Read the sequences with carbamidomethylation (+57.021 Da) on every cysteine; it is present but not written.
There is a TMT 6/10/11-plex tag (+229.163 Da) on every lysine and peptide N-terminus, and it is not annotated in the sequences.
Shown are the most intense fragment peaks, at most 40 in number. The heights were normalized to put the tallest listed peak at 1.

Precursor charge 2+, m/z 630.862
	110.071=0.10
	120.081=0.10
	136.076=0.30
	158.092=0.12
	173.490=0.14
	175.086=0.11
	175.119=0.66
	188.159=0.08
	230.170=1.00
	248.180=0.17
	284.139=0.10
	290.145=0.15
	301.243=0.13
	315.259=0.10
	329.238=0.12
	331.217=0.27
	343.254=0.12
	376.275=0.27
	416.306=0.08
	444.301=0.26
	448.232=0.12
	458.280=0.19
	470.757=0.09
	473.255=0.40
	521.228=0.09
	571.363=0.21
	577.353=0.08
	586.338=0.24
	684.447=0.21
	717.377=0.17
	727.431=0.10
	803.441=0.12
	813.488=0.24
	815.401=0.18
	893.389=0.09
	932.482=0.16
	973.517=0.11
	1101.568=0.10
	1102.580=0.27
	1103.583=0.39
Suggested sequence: VELLECIR
Confidence: firm, 99%
Theoretical neutral mass: 1259.7110 Da | Source protein: Branched-chain-amino-acid aminotransferase, mitochondrial (BCAT2, A0A8D1P2D0) | Position in protein: 348-355 | Residues the ladder does not order: none
Assignments: 230.170: whole tag; 175.119: y1; 813.488: b5; 571.363: b3; 684.447: b4; 458.280: b2; 932.482: y7; 301.243: a1; 158.092: y1-NH3; 329.238: b1; 448.232: y3; 803.441: y6; 973.517: b6

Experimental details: In terms of species, the sample is from Sus scrofa domesticus. Sample conditions: strain: Large White; material: myocardial tissue. Digest: trypsin. Spectra from Orbitrap Fusion, fragmentation method HCD.